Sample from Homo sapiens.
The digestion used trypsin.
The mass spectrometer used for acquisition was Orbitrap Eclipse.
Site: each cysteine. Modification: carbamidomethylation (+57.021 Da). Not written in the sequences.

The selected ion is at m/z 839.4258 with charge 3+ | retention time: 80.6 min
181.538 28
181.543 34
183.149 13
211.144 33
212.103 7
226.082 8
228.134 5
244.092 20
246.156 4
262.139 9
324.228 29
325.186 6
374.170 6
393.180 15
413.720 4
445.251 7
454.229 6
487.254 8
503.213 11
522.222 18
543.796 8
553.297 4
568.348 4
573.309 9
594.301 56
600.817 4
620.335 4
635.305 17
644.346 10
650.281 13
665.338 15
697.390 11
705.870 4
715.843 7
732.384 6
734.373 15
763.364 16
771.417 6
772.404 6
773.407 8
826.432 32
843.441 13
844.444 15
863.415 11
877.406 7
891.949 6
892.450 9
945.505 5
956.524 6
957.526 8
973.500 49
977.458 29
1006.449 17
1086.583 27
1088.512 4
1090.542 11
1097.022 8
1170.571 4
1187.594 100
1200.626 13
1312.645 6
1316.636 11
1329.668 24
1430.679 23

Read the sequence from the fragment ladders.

Precursor (3+) at m/z 839.4258: neutral mass 2515.256 Da.

From the C-terminus, the y series, with water plus one proton (19.018) as its origin:
y2 262.139: +243.121 = a mass that would fit D + K, or R + S
y3 393.180: +131.041 = M
y4 522.222: +129.042 = E
y5 635.305: +113.083 = L/I
y6 734.373: +99.068 = V
y7 863.415: +129.042 = E
y8 977.458: +114.043 = N
y9 1090.542: +113.084 = L/I
y10 1187.594: +97.052 = P
y11 1316.636: +129.042 = E
y12 1430.679: +114.043 = N
End of the y ladder to MH+: 1085.58 = a gap (residues unknown)

Start at 1.007 (a proton) and follow the b series from the N-terminus:
b2 211.144: +210.137 = a mass that would fit L/I + P
b3 324.228: +113.084 = L/I
b5 568.348: +244.120 = a mass that would fit F + P, or L/I + M
b6 697.390: +129.042 = E
b7 826.432: +129.042 = E
b8 973.500: +147.068 = F
b9 1086.583: +113.083 = L/I
b10 1200.626: +114.043 = N
b11 1329.668: +129.042 = E

These steps get as far as {210.137}L{244.120}EEFLNEPLNEVLEM{243.121}, leaving the gaps open. Leu and Ile weigh the same, so both are written L.

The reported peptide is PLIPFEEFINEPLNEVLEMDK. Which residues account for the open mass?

PL accounts for the 210.137 gap (calc. 210.137).
PF accounts for the 244.120 gap (calc. 244.121).
DK accounts for the 243.121 gap (calc. 243.122).
The whole peptide comes to 2515.256 Da, against 2515.256 measured.

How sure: high, 99%
Fragment annotation: 183.15: a2 | 211.14: b2 | 226.08: int. NE-H2O | 228.13: int. IN | 244.09: int. NE | 262.14: y2 | 324.23: b3 | 325.19: int. PLN | 374.17: int. PFE | 393.18: y3 | 454.23: int. INEP | 487.25: int. IPFE | 503.21: int. PFEE | 522.22: y4 | 553.30: int. PLNEV | 568.35: b5 | 594.30: y10++ | 635.31: y5 | 650.28: int. PFEEF | 697.39: b6 | 715.84: y12++ | 734.37: y6 | 763.36: int. PFEEFI | 826.43: b7 | 863.42: y7 | 945.51: a8 | 973.50: b8 | 977.46: y8 | 1086.58: b9 | 1088.51: y18-NH3++ | 1090.54: y9 | 1097.02: y18++ | 1170.57: y10-NH3 | 1187.59: y10 | 1200.63: b10 | 1312.65: b11-NH3 | 1316.64: y11 | 1329.67: b11 | 1430.68: y12